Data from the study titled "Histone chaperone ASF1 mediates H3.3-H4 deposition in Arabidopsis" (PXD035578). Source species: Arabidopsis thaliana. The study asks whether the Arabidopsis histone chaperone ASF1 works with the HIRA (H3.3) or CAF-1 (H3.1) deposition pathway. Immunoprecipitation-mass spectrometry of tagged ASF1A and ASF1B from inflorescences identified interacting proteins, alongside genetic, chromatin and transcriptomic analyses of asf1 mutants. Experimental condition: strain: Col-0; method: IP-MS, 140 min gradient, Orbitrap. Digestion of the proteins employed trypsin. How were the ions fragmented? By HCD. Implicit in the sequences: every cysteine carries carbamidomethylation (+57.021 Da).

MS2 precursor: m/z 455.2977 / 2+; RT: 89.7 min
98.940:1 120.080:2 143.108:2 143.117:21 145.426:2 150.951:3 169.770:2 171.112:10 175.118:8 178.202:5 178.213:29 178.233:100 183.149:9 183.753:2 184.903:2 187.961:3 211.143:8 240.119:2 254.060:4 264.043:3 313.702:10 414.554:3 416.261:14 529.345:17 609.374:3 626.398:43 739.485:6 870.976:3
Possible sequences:
* GILPLLQR [confident]
PTMs: none | Mass error: +0.1 ppm | Explained intensity: 47% | Bonds covered: 5 of 7 | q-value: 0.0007
Annotation: 626.398 -> y5; 143.117 -> a2; 529.345 -> y4; 416.261 -> y3; 313.702 -> y5 2+; 171.112 -> b2; 183.149 -> int. LP-CO; 211.143 -> int. LP; 175.118 -> y1; 739.485 -> y6; 609.374 -> y5-NH3